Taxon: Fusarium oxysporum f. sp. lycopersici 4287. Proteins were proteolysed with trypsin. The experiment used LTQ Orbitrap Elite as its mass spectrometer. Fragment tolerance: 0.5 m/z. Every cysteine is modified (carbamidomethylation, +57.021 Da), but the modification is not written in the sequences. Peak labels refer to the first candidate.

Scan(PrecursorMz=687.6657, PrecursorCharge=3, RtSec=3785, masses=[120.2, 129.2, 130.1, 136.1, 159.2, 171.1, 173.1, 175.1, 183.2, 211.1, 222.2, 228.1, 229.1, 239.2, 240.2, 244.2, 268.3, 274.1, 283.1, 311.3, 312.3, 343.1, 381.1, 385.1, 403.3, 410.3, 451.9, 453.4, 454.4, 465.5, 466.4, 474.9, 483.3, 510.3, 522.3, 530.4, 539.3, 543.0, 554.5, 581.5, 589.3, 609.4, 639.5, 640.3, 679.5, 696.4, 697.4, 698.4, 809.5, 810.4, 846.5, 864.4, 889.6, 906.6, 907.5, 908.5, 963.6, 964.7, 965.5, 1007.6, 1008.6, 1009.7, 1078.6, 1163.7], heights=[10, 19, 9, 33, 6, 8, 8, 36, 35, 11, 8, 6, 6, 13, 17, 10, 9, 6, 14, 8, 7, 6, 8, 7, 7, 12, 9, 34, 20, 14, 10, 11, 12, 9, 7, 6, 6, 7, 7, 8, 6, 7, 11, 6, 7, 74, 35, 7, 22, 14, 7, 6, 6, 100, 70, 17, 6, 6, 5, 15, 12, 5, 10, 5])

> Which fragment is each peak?
y1+ at 175.1, y3+ at 453.4, y4+ at 639.5, y5+ at 696.4, y6+ at 809.5, y7+ at 906.6, y8+ at 1007.6, y9+ at 1078.6, b2++ at 129.2, y5-NH3+ at 679.5, y10-H2O++ at 581.5, b2-H2O+ at 239.2, b2-NH3+ at 240.2, b3-NH3+ at 403.3, b8-H2O+ at 864.4, b9-H2O++ at 483.3, imm F at 120.2, imm Y at 136.1, imm W at 159.2, y5+ 13C at 697.4, y6+ 13C at 810.4, y7+ 13C at 907.5

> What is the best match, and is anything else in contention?
QKYFGNGSTATPIGWYDR (confidence 0.99)

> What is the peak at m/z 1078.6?
Peak m/z 1078.6 -> y9+: the last 9 residues (ATPIGWYDR), charge 1+.

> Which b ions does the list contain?
b2.

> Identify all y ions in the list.
y1, y3, y4, y5, y6, y7, y8 and y9.